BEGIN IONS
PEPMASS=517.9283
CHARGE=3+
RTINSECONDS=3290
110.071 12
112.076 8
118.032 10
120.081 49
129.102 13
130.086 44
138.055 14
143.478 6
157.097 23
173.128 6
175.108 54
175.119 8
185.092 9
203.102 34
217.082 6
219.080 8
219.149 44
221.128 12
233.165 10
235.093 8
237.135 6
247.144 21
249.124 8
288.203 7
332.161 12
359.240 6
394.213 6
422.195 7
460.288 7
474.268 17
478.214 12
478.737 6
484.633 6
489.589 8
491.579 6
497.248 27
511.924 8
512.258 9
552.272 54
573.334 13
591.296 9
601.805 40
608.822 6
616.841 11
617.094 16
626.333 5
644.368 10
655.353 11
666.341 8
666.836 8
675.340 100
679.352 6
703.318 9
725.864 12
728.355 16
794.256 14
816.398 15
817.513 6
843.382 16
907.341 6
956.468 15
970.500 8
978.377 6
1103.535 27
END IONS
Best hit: TTFVFLDHLKDTD
Probability correct: 99%
Next best: none in contention
Modifications: none
Elemental formula: C71H106N16O23
Theoretical neutral mass: 1550.7617 Da
Cleavages seen: 10 of 12
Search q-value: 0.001
Protein: Chromosome condensation protein dpy-27 (dpy-27, P48996)
Residues: 675-687
Organism: Caenorhabditis elegans
Measured neutral mass: 1550.763 Da
Annotated peaks: 110.07 is imm. H | 120.08 is imm. F | 175.11 is a2 | 185.09 is b2-H2O | 203.10 is b2 | 217.08 is y2-H2O | 219.15 is internal-FV-CO | 221.13 is internal-TF-CO | 235.09 is y2 | 247.14 is internal-FV | 249.12 is internal-TF | 332.16 is b3-H2O | 394.21 is internal-FVF | 422.20 is y7²⁺ | 478.21 is y4 | 478.74 is y8²⁺ | 511.92 is p-H2O³⁺ | 512.26 is p-H2O³⁺ 13C | 552.27 is y9²⁺ | 591.30 is y5 | 601.81 is y10²⁺ | 666.34 is y11-H2O²⁺ | 675.34 is y11²⁺ | 725.86 is y12²⁺ | 728.36 is y6 | 843.38 is y7 | 956.47 is y8 | 1103.54 is y9

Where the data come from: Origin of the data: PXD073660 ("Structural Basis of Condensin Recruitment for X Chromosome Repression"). Origin (species): Caenorhabditis elegans. Conditions of this sample: treatment: BS3 cross-linking; dose: 0.5 mM BS3; extract: in-gel trypsin digest of cross-linked bands. Proteins were subjected to digestion with trypsin. Tandem mass spectra were obtained on Orbitrap Ascend.